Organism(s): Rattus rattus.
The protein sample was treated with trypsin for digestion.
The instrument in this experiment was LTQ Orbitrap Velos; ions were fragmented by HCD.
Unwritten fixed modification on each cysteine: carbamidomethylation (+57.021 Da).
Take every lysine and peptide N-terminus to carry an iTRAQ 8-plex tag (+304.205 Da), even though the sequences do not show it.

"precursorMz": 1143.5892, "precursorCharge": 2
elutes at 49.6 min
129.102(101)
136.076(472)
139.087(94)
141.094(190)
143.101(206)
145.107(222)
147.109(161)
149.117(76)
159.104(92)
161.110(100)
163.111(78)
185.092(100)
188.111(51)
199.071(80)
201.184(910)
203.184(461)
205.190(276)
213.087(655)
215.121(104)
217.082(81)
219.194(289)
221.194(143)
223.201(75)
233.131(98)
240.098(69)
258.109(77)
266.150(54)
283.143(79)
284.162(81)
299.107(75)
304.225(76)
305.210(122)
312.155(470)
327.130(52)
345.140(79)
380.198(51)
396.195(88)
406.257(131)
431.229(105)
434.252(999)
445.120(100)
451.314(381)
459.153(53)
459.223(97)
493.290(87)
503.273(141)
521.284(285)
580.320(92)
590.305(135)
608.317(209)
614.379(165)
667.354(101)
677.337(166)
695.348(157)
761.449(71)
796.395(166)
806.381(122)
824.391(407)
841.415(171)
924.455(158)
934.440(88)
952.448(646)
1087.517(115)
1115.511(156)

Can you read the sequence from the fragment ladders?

With m/z 1143.5892 and charge 2+, the precursor has a neutral mass of 2285.164 Da.

From the C-terminus, the y series, with water plus one proton (19.018) as its origin:
y1 451.314: +432.296 = K(+304.21)
y2 614.379: +163.065 = Y
y3 761.449: +147.070 = F
From the last y ion to the whole peptide (MH+): 1524.72 = residues left unassigned

From a start of one proton (1.007), the b ions read from the N-terminal end:
b1 434.252: +433.245 = E with the terminal +304.21
b2 521.284: +87.032 = S
b3 608.317: +87.033 = S
b4 695.348: +87.031 = S
b5 824.391: +129.043 = E
b6 952.448: +128.057 = Q
b7 1115.511: +163.063 = Y

Joining the ladders at b 1115.511 and y 761.449: 410.22 = residues left unassigned

That gives ESSSEQY[410.22 Da]FYK; these steps do not settle the rest.

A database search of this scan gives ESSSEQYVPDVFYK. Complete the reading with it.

Gap 410.22 -> VPDV (410.217)
The whole peptide comes to 2285.168 Da, against 2285.164 measured.

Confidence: confident
Annotated peaks: 136.08: Y immonium | 185.09: PD-CO internal | 199.07: SE-H2O internal | 213.09: PD internal | 217.08: SE internal | 240.10: EQ-H2O internal | 258.11: EQ internal | 305.21: cleaved tag | 312.16: VPD internal | 327.13: SEQ-H2O internal | 345.14: SEQ internal | 406.26: a1 | 434.25: b1 | 451.31: y1 | 459.22: PDVF internal | 493.29: a2 | 503.27: b2-H2O | 521.28: b2 | 580.32: a3 | 590.31: b3-H2O | 608.32: b3 | 614.38: y2 | 667.35: a4 | 677.34: b4-H2O | 695.35: b4 | 761.45: y3 | 796.40: a5 | 806.38: b5-H2O | 824.39: b5 | 924.46: a6 | 934.44: b6-H2O | 952.45: b6 | 1087.52: a7 | 1115.51: b7